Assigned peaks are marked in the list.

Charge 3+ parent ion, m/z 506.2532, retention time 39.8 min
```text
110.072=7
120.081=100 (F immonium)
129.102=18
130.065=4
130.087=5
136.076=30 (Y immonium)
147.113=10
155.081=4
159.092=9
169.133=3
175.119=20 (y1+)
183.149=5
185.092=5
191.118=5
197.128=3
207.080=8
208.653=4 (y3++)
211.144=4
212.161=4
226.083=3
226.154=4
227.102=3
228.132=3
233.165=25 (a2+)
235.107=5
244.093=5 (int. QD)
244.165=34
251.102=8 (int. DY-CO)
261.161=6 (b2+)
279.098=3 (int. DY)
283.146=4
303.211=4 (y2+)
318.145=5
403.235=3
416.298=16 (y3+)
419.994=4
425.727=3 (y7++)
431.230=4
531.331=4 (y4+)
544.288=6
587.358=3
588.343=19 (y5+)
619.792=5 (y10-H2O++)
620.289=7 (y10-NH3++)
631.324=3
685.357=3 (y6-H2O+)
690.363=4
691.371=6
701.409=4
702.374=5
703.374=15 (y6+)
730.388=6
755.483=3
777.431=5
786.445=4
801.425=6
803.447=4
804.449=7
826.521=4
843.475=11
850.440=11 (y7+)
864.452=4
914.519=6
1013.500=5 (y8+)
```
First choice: FLQDYFDGN(+0.98)LKR
Match confidence: almost certain, 99%
Monoisotopic mass: 1515.7358 Da
Precursor error: +1.3 ppm
Matched intensity: 53%
Backbone bonds with an ion: 9 of 11
Taxon: Homo sapiens
Measured neutral mass: 1515.738 Da
Order not shown by the fragments: F1-L2, Q3-D4

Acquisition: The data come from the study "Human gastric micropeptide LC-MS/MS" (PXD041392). The sample derives from Homo sapiens. Cleavage enzyme: trypsin. Instrument: Orbitrap Fusion Lumos, HCD.